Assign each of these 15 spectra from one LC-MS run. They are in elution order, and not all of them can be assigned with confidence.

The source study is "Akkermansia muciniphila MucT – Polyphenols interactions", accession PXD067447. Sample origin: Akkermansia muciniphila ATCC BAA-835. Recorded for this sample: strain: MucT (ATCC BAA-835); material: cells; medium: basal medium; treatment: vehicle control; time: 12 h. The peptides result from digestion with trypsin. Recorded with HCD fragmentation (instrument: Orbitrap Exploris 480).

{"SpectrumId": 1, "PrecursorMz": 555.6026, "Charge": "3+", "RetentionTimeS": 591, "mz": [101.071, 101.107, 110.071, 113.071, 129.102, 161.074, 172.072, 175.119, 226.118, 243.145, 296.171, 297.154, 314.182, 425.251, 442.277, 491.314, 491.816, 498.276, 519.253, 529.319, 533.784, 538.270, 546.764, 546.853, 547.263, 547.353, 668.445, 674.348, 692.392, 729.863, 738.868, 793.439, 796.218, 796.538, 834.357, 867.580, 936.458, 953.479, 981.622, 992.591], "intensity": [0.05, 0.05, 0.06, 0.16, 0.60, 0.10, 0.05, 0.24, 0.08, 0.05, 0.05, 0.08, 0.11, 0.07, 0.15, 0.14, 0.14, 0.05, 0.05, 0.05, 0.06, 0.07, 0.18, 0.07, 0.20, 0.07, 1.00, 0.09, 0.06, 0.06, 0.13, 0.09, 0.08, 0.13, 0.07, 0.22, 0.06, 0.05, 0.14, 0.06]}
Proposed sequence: GMESGKLKDAESQER [90%]
Chemical formula: C66H113N21O27S
Backbone bonds with an ion: 6 of 14
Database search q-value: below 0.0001
Precursor neutral mass: 1663.786 Da
Assigned peaks:
- 175.119: y1+
- 738.868: y13++
- 161.074: a2+
- 674.348: y12++
- 538.270: y9++
- 834.357: y7+
- 729.863: y13-H2O++
- 519.253: y4+
- 101.071: immonium Q
- 101.107: immonium K
Further peaks fit a co-eluting peptide: KNAKPVLLAR, 2+, precursor 555.36. Ions: b2+ 243.145, b3+ 314.182, b4+ 442.277, y6+ 668.445, y7+ 796.538, y8+ 867.580, y9+ 981.622

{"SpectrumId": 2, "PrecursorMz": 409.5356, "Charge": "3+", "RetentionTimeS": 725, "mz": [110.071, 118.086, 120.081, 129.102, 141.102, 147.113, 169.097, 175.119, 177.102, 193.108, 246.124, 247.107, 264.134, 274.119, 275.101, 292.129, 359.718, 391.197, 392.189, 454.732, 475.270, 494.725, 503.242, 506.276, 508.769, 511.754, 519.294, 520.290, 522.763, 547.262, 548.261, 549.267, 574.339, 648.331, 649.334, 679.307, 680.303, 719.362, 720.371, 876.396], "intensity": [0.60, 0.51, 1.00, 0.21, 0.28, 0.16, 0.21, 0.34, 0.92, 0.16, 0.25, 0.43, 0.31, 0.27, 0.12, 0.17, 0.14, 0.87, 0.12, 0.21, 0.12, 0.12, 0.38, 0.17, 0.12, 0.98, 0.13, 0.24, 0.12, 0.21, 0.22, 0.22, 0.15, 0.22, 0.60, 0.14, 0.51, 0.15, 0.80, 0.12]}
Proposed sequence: GFNNTRFQDK [90%]
Chemical formula: C53H79N17O17
Backbone bonds with an ion: 3 of 9
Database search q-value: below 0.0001
Precursor neutral mass: 1225.585 Da
Assigned peaks:
- 120.081: immonium F
- 511.754: y8++
- 177.102: a2+
- 503.242: y8-NH3++
- 454.732: y7++
- 547.262: internal RFQD
- 129.102: y1-H2O+
- 147.113: y1+

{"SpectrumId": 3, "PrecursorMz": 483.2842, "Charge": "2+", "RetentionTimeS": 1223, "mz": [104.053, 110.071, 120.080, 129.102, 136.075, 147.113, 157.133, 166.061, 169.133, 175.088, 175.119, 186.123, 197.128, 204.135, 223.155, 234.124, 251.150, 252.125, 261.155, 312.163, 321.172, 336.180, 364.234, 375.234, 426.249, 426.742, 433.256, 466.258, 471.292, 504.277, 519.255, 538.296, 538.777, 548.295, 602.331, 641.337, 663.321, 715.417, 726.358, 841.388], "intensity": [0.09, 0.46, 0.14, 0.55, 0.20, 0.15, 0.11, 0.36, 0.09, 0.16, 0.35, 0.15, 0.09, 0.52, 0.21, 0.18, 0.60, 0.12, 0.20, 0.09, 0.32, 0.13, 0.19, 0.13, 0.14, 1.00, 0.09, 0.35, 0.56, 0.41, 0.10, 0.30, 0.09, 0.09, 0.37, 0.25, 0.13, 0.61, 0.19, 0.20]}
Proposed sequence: IHIMPIGGK [99%]
Chemical formula: C44H76N12O10S
Backbone bonds with an ion: 7 of 8
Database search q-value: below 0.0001
Precursor neutral mass: 964.554 Da
Assigned peaks:
- 426.742: y8++
- 715.417: y7+
- 251.150: b2+
- 471.292: y5+
- 129.102: y1-H2O+
- 204.135: y2+
- 110.071: immonium H
- 602.331: y6+
- 223.155: a2+
- 261.155: y3+
- 364.234: b3+
- 186.123: y2-H2O+
- 147.113: y1+
- 104.053: immonium M
Further peaks fit a co-eluting peptide: LNGKPVDGMYSIR, 3+, precursor 483.92. Ions: y1+ 175.119, y3+ 375.234, y4+ 538.296, y6+ 726.358, y7+ 841.388

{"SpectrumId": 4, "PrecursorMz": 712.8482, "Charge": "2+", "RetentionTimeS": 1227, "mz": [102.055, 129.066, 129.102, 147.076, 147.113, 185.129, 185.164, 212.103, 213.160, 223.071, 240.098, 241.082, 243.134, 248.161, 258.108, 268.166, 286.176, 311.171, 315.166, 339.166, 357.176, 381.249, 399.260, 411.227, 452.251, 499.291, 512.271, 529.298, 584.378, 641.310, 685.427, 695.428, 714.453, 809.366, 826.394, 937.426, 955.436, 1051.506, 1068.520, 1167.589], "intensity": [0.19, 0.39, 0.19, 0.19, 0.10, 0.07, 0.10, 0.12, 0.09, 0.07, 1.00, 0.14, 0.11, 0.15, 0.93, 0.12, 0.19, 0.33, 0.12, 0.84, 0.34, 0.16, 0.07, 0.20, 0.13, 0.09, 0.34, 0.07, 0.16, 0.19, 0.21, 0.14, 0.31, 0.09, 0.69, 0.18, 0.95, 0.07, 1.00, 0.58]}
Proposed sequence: EQVLENAETYTK [99%]
Chemical formula: C61H97N15O24
Backbone bonds with an ion: 9 of 11
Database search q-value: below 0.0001
Precursor neutral mass: 1423.682 Da
Assigned peaks:
- 240.098: b2-H2O+
- 1068.520: y9+
- 955.436: y8+
- 258.108: b2+
- 339.166: b3-H2O+
- 826.394: y7+
- 1167.589: y10+
- 357.176: b3+
- 512.271: y4+
- 411.227: y3+
- 641.310: y5+
- 129.102: y1-H2O+
- 102.055: a1+
- 937.426: y8-H2O+
- 248.161: y2+
- 241.082: b2-NH3+
- 452.251: b4-H2O+
- 243.134: internal LE
- 185.164: internal VL-CO
- 147.113: y1+
- 809.366: y7-NH3+
- 213.160: internal VL

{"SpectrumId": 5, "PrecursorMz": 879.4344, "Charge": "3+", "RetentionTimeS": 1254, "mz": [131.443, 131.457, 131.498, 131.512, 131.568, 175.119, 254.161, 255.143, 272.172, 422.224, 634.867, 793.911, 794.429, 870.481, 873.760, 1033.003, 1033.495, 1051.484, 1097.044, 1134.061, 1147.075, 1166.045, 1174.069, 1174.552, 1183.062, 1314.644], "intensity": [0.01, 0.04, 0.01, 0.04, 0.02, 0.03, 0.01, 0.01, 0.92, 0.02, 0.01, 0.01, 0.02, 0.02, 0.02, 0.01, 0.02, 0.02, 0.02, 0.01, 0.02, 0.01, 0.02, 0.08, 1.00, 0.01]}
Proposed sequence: HALAEEERDLLERQNMEKGDPR [60%]; something unlisted [40%]
Precursor neutral mass: 2635.281 Da
Assigned peaks:
- 1183.062: b20++
- 272.172: y2+
- 1174.552: b20-NH3++
- 175.119: y1+
- 873.760: prec-NH3+++
- 1051.484: b9+
- 1174.069: b20-H2O++
- 1097.044: b18++
- 254.161: y2-H2O+
- 255.143: y2-NH3+
- 1033.003: b17++

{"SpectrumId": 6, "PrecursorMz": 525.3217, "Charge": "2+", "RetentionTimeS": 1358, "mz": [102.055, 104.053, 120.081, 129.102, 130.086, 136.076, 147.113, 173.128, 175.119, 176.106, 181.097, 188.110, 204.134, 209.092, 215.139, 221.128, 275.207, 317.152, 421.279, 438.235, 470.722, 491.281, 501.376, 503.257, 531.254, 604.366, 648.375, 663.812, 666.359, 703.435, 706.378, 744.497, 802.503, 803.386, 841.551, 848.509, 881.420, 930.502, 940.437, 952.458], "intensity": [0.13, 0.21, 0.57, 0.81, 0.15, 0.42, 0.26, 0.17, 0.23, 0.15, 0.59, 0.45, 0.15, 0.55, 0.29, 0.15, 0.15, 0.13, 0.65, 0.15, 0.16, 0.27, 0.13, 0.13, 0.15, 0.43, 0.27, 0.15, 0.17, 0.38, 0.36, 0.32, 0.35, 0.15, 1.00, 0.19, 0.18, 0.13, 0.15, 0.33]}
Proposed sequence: [-17.0265]-QPPGSVLLKK [99%]
Chemical formula: C49H84N12O13
Backbone bonds with an ion: 5 of 9
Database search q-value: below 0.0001
Precursor neutral mass: 1048.629 Da
Assigned peaks:
- 841.551: y8+
- 129.102: y1-H2O+
- 421.279: y8++
- 181.097: a2+
- 209.092: b2+
- 744.497: y7+
- 147.113: y1+
- 130.086: y1-NH3+
- 275.207: y2+
- 531.254: b6-H2O+
- 438.235: internal PPGSV
- 501.376: y4+
Further peaks fit a co-eluting peptide: LENDEGIVVLSKEK, 3+, precursor 524.95. Ions: y4+ 491.281, y5+ 604.366, y6+ 703.435, y7+ 802.503

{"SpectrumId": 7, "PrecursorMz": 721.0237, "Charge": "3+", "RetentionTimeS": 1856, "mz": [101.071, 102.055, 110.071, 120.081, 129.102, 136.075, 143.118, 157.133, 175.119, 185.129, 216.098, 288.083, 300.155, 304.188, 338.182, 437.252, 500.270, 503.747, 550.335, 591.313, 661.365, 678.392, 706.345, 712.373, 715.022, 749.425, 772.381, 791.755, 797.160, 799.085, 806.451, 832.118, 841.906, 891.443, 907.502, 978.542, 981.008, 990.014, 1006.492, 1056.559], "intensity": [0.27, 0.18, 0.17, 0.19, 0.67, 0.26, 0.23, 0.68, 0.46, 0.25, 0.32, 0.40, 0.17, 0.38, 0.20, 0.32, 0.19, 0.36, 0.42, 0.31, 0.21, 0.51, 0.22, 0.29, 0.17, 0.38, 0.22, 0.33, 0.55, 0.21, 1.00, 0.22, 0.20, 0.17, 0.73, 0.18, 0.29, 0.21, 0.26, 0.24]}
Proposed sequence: TNFVSDRGAAWYADLYRR [60%]; something unlisted [40%]
Precursor neutral mass: 2160.049 Da
Assigned peaks:
- 175.119: y1+
- 304.188: y4++
- 216.098: b2+
- 136.075: immonium Y
- 841.906: y14-NH3++
- 120.081: immonium F
- 715.022: prec-H2O+++
- 891.443: y15-NH3++
Further peaks fit a co-eluting peptide: AIDTLKLEGDEATGAQIVYR, 3+, precursor 721.71. Ions: b2+ 185.129, b3+ 300.155, y2+ 338.182, y3+ 437.252, y4+ 550.335, y5+ 678.392, y7+ 806.451, y8+ 907.502, y9+ 978.542, b10+ 1056.559

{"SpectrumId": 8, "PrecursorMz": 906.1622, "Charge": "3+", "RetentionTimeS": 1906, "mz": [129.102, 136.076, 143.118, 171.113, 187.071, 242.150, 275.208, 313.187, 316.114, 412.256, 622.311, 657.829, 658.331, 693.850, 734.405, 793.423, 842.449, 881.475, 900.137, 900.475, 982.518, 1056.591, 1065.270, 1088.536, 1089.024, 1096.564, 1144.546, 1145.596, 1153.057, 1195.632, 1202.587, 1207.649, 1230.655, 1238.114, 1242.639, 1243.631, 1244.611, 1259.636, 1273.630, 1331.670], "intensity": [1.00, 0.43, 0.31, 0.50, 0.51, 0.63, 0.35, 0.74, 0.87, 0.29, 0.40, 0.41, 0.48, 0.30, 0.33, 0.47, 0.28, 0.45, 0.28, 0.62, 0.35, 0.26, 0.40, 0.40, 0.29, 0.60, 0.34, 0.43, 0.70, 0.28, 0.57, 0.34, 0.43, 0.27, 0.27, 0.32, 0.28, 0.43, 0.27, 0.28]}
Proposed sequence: KQAVEDAVNEIAKITGQKPSVTYAR [60%]; something unlisted [40%]
Precursor neutral mass: 2715.465 Da
Assigned peaks:
- 900.475: prec-NH3+++
- 793.423: y7+
- 136.076: immonium Y
- 1230.655: y23++
- 1145.596: y21++
- 1207.649: y11+

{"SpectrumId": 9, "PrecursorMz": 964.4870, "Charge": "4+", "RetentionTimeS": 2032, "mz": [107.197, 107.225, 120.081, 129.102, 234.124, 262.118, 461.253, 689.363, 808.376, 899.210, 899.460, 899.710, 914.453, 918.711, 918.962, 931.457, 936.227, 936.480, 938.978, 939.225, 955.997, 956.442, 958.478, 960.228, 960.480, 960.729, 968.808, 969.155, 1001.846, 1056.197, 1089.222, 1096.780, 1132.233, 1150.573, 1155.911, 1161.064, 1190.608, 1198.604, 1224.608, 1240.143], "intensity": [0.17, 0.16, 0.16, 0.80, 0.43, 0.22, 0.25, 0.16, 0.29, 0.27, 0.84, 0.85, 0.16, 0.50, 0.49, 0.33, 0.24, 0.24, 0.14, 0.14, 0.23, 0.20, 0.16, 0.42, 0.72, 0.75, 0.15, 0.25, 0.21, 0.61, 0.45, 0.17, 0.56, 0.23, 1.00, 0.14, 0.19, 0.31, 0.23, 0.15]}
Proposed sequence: NFKAEVYVLTKEEGGRHTPFFNNYRPQFYFR [60%]; something unlisted [40%]
Precursor neutral mass: 3853.919 Da
Assigned peaks:
- 1155.911: y28+++
- 899.710: y29++++ M+2
- 899.460: y29++++ M+1
- 960.729: prec-NH3++++ M+2
- 960.480: prec-NH3++++ M+1
- 1056.197: y25+++
- 1132.233: y27+++
- 1089.222: y26+++
- 234.124: a2+
- 960.228: prec-NH3++++
- 1198.604: y29+++
- 899.210: y29++++
- 461.253: b4+
- 262.118: b2+
- 1001.846: y24+++
- 120.081: immonium F
- 689.363: b6+
- 968.808: y23+++

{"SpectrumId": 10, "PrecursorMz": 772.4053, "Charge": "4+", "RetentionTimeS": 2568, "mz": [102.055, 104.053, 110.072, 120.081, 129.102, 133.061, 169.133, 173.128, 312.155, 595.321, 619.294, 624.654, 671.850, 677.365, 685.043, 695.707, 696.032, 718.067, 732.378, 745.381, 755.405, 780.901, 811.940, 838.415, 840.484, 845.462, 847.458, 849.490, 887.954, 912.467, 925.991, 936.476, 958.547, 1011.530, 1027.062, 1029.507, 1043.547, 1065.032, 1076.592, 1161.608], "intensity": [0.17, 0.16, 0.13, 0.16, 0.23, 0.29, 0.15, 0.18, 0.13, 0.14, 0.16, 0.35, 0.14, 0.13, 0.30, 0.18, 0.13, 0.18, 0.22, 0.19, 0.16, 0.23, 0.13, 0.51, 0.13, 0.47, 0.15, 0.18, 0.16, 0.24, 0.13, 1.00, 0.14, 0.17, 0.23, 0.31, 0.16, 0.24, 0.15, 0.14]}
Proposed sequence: LIKMDMLIAGEPVDAFSMIVHQDKAASR [90%]
Chemical formula: C135H224N36O40S3
Backbone bonds with an ion: 12 of 27
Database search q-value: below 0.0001
Precursor neutral mass: 3085.592 Da
Assigned peaks:
- 936.476: y17++
- 838.415: y15++
- 845.462: b7+
- 624.654: y17+++
- 1029.507: y19++
- 912.467: y8+
- 1065.032: y20++
- 780.901: y14++
- 732.378: b6+
- 745.381: y13++
- 102.055: immonium E
- 1011.530: y9+
- 120.081: immonium F
- 887.954: y16++
- 104.053: immonium M
- 169.133: b3-H2O++
- 958.547: b8+
- 671.850: y12++
- 110.072: immonium H
- 312.155: internal PVD

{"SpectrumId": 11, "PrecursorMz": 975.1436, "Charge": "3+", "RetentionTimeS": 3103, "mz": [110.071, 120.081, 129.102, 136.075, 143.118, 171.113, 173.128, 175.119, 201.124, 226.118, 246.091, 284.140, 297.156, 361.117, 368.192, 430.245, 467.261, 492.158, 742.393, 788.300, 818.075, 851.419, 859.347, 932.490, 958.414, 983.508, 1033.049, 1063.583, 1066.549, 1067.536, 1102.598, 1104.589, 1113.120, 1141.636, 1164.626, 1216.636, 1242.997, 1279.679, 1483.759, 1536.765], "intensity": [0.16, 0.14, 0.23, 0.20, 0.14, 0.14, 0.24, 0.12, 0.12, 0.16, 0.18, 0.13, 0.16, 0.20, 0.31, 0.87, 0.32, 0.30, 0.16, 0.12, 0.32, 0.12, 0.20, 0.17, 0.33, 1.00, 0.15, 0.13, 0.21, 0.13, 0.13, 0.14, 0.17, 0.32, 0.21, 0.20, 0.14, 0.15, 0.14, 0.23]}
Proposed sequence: MGGMDPQAAVPGGTGLGFDELLEHIPWK [90%]
Chemical formula: C131H199N33O39S2
Backbone bonds with an ion: 8 of 27
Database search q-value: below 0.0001
Precursor neutral mass: 2922.409 Da
Assigned peaks:
- 983.508: y18++
- 430.245: y3+
- 958.414: b10+
- 467.261: internal PQAAV
- 368.192: internal PQAA
- 492.158: b5+
- 129.102: y1-H2O+
- 361.117: internal GGMD
- 1216.636: y23++
- 859.347: b9+
- 246.091: b3+
- 297.156: internal PQA
- 226.118: internal PQ
- 110.071: immonium H
- 1033.049: y19++
- 1279.679: y10+
- 143.118: internal AV-CO
- 171.113: internal AV
- 1483.759: y12+
- 120.081: immonium F
- 284.140: internal PW
- 788.300: b8+

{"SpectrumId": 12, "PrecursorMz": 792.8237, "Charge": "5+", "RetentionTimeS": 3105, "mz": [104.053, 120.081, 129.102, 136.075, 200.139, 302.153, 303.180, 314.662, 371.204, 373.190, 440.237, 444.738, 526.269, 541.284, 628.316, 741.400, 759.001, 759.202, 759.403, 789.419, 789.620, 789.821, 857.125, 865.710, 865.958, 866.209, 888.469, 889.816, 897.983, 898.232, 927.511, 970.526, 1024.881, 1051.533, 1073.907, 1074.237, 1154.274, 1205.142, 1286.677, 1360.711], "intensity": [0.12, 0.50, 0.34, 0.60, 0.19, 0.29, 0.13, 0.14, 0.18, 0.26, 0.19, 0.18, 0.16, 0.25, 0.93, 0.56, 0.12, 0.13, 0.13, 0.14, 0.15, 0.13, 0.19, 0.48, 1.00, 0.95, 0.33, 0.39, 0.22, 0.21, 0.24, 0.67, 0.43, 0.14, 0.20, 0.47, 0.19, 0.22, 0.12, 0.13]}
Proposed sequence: GLMAKPSGEIIERPITANFREGLSVLEYFISTHGAR [90%]
Chemical formula: C177H283N49O52S
Backbone bonds with an ion: 11 of 35
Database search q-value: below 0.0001
Precursor neutral mass: 3959.082 Da
Assigned peaks:
- 628.316: y6+
- 970.526: b27+++
- 136.075: immonium Y
- 741.400: y7+
- 120.081: immonium F
- 1074.237: b29+++ M+1
- 1024.881: b28+++
- 889.816: b25+++
- 888.469: y8+
- 302.153: b3+
- 373.190: b4+
- 541.284: y5+
- 927.511: b26+++
- 1073.907: b29+++
- 440.237: y4+
- 200.139: internal AK
- 371.204: y7++
- 444.738: y8++
- 526.269: y9++
- 789.620: prec-NH3^5 M+1
- 789.419: prec-NH3^5
- 314.662: y6++
- 1051.533: y9+
- 303.180: y3+
- 789.821: prec-NH3^5 M+2
- 104.053: immonium M

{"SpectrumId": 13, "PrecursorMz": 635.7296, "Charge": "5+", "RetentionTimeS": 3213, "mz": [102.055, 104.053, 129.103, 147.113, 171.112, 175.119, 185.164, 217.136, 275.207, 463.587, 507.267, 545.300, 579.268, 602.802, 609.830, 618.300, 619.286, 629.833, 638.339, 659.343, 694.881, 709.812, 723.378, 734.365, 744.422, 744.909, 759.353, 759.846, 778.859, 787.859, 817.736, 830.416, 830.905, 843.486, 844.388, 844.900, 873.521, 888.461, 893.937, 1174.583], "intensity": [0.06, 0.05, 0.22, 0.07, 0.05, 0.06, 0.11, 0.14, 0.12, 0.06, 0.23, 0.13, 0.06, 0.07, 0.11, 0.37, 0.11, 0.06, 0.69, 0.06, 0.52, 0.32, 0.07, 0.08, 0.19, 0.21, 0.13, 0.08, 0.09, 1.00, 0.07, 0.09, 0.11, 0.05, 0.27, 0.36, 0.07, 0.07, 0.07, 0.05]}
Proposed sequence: GDLEVDAHHTVEDVGIVLGECIKNALGDKK [90%]
Chemical formula: C136H224N38O47S
Backbone bonds with an ion: 11 of 29
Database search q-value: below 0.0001
Precursor neutral mass: 3173.612 Da
Assigned peaks:
- 787.859: b15++
- 638.339: y12++
- 694.881: y13++
- 709.812: b13++
- 844.388: b16++
- 129.103: y1-H2O+
- 744.422: y14++
- 759.353: b14++
- 545.300: y10++
- 275.207: y2+
- 609.830: y11++
- 778.859: b15-H2O++
- 893.937: b17++
- 873.521: y8+
- 147.113: y1+
- 102.055: immonium E
- 629.833: y12-NH3++
- 463.587: y13+++
- 171.112: internal GI

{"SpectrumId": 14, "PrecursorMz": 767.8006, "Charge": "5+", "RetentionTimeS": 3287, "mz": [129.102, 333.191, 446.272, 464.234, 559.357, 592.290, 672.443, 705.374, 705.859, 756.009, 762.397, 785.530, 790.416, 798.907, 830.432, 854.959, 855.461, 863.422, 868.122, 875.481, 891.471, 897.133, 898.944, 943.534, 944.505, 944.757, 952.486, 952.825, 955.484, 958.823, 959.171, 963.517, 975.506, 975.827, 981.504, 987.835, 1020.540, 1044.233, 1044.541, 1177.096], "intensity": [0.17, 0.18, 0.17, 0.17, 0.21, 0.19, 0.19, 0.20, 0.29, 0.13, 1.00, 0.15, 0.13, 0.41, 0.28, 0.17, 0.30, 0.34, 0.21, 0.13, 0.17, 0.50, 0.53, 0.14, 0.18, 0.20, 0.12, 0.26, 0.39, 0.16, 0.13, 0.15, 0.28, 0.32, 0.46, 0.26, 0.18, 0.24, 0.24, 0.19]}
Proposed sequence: VFNPDRRIPAEDWEALLESLHLSPSSLGLQMWK [90%]
Chemical formula: C174H268N46O50S
Backbone bonds with an ion: 14 of 32
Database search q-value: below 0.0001
Precursor neutral mass: 3833.967 Da
Assigned peaks:
- 762.397: y6+
- 898.944: b15++
- 897.133: b23+++
- 798.907: b13++
- 955.484: b16++
- 863.422: b14++
- 705.859: b12++
- 830.432: b21+++
- 868.122: b22+++
- 705.374: y5+
- 592.290: y4+
- 333.191: y2+
- 944.505: y8-H2O+
- 464.234: y3+
- 129.102: y1-H2O+
- 963.517: y17++
- 790.416: y14-NH3++
- 875.481: y7+
Further peaks fit a co-eluting peptide: RQLAMKPGWEGLQTLLQNISKTQNNAELLLTGLR, 5+, precursor 767.83. Ions: y4+ 446.272, y5+ 559.357, y6+ 672.443, y7+ 785.530

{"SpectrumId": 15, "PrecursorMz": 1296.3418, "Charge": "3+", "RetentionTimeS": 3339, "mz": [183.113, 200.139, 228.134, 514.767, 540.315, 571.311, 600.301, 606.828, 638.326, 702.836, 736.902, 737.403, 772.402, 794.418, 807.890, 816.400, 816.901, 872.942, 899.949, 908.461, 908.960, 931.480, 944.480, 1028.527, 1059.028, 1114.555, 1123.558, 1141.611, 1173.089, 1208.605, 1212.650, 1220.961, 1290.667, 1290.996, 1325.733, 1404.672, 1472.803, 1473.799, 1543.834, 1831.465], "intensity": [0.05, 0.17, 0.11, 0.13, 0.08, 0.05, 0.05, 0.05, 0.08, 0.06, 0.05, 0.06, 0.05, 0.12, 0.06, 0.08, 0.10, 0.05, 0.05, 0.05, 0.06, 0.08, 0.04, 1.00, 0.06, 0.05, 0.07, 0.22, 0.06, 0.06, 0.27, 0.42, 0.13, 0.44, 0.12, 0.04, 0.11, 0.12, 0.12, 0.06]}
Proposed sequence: QVPGSGLKFTDSDVEAIAATGAEVAFLALPHGVAASYAR [90%]
Chemical formula: C174H272N46O55
Backbone bonds with an ion: 13 of 38
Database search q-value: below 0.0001
Precursor neutral mass: 3886.004 Da
Assigned peaks:
- 1028.527: y10+
- 1290.996: prec-NH3+++ M+1
- 1212.650: y12+
- 1141.611: y11+
- 200.139: a2+
- 1290.667: prec-NH3+++
- 514.767: y10++
- 1543.834: y15+
- 1473.799: y14+ M+1
- 1325.733: y13+
- 794.418: y8+
- 1472.803: y14+
- 228.134: b2+
- 816.901: b16++ M+1
- 816.400: b16++
- 638.326: y6+
- 931.480: y9+
- 540.315: internal PGSGLK
- 737.403: y14++ M+1
- 908.960: b18++ M+1
- 807.890: b16-NH3++
- 908.461: b18++
- 571.311: y11++
- 600.301: b12-H2O++
- 606.828: y12++
- 736.902: y14++
- 872.942: b17++
- 899.949: b18-NH3++